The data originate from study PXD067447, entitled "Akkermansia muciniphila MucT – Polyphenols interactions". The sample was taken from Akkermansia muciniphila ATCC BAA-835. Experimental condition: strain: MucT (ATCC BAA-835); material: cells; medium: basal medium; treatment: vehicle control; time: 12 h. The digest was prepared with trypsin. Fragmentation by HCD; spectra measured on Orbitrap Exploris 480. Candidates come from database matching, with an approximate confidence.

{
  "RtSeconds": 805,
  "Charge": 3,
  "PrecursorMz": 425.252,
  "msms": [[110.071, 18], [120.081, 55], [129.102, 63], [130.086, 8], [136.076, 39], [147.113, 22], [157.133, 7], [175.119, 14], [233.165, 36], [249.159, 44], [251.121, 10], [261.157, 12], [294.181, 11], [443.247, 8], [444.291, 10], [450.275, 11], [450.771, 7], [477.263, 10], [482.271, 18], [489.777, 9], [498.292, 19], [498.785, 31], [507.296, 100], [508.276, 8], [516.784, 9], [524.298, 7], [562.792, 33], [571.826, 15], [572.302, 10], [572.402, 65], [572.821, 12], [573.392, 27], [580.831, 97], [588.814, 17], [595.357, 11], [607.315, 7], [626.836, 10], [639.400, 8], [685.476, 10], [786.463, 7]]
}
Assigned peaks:
147.113 → y1 +K
580.831 → y10(2+)
261.157 → b2 +LF
294.181 → b5(2+) +GIR
450.275 → b8(2+) +PSK
507.296 → b9(2+) +N
129.102 → y1-H2O
130.086 → y1-NH3
571.826 → y10-H2O(2+)
498.292 → b9-H2O(2+)
498.785 → b9-NH3(2+)
233.165 → a2
120.081 → imm F
Top candidate: LFGIRPSKNNK (prob. 0.99)
Formula: C57H96N18O15
Bond coverage: 6 of 10
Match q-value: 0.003
From protein: RNP-1 like RNA-binding protein (Amuc_0967, B2UQR4)
Position in protein: 56-66
Species: Akkermansia muciniphila
Neutral mass: 1272.734 Da
Specificity: one end was not made by the enzyme
Residues the ladder does not order: G3-R5, P6-K8